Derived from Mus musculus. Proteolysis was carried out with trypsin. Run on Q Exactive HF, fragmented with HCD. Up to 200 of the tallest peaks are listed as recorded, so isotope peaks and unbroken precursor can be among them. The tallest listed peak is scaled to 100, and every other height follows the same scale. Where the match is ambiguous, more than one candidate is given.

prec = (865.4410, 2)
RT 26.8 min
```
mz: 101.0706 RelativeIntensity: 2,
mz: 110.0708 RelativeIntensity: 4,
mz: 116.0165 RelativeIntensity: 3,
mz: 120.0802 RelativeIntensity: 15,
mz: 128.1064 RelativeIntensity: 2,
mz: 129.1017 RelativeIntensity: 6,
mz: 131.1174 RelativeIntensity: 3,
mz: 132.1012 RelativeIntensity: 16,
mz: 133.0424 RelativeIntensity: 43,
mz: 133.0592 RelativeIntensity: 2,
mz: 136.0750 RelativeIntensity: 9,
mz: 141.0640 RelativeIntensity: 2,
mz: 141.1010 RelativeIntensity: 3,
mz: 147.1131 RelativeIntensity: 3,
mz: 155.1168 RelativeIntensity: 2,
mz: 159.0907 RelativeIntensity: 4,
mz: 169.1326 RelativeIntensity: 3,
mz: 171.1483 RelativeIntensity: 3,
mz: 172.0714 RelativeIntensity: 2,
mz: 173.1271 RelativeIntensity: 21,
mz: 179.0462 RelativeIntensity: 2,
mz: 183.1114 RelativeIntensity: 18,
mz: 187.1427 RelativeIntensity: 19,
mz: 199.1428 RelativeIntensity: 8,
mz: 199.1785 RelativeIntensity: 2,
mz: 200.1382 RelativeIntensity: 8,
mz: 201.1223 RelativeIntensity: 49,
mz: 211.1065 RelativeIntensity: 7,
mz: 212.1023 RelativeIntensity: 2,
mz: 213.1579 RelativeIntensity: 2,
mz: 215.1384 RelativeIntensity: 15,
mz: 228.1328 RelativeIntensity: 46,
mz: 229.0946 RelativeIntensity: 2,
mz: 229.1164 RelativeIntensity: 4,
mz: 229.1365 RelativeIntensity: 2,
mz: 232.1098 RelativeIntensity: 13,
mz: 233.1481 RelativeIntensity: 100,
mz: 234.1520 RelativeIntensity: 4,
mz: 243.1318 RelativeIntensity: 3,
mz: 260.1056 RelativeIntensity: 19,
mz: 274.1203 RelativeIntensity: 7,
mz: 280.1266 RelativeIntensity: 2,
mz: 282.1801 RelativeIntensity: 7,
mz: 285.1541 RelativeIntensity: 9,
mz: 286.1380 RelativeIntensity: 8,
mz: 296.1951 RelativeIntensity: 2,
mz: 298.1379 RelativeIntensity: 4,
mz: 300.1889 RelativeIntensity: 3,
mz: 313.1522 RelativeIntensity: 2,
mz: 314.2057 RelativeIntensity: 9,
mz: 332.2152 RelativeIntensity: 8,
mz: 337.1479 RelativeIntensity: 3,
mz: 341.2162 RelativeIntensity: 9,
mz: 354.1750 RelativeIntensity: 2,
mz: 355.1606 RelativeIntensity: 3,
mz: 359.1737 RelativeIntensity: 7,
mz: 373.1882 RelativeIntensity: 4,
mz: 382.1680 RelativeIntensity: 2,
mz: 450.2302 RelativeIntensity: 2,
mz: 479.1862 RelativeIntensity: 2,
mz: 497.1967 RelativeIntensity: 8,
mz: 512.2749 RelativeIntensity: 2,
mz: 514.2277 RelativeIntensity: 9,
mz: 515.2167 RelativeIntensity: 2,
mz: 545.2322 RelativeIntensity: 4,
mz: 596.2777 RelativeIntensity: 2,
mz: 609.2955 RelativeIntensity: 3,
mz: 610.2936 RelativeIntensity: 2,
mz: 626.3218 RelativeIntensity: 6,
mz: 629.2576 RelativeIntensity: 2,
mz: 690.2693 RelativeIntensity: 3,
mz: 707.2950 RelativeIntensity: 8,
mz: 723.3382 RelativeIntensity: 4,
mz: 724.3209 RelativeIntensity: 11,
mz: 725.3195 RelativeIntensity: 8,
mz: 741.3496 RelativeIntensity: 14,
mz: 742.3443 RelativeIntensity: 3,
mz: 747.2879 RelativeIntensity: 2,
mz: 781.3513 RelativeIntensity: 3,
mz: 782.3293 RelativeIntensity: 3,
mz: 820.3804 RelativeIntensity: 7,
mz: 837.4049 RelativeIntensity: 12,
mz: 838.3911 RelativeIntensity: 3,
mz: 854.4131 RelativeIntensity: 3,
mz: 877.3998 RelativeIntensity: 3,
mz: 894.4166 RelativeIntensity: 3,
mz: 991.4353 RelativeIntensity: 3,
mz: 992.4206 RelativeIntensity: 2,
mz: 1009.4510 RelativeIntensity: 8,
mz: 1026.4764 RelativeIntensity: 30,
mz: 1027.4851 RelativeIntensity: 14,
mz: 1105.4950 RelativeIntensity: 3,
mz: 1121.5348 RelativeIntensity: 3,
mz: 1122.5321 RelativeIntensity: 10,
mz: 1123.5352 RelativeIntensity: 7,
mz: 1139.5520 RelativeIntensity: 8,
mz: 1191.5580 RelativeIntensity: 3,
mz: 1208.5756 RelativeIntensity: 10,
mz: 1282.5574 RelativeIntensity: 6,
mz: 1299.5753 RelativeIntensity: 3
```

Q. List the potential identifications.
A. {"LNLGNNDLGDLC(cam)VVTL": "99%"}

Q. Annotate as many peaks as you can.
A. 132.1012: y1, 133.0424: C(cam) immonium, 171.1483: VV-CO internal, 172.0714: GN internal, 173.1271: VT-CO internal, 183.1114: VT-H2O internal, 199.1428: VV internal, 200.1382: a2, 201.1223: VT internal, 211.1065: b2-NH3, 215.1384: y2-H2O, 228.1328: b2, 229.1164: DL internal, 229.1365: b2+i, 232.1098: C(cam)V-CO internal, 233.1481: y2, 234.1520: y2+i, 260.1056: C(cam)V internal, 274.1203: LC(cam) internal, 282.1801: VVT-H2O internal, 285.1541: NLG internal, 286.1380: DLG internal, 300.1889: VVT internal, 314.2057: y3-H2O, 332.2152: y3, 341.2162: b3, 359.1737: C(cam)VV internal, 373.1882: LC(cam)V internal, 512.2749: b5, 609.2955: b6-NH3, 610.2936: b6-NH3+i, 626.3218: b6, 723.3382: b7-H2O, 724.3209: b7-NH3, 725.3195: b7-NH3+i, 741.3496: b7, 837.4049: b8-NH3, 894.4166: b9-NH3, 1009.4510: b10-NH3, 1026.4764: b10, 1027.4851: b10+i, 1122.5321: b11-NH3, 1123.5352: b11-NH3+i, 1139.5520: b11, 1282.5574: b12-NH3, 1299.5753: b12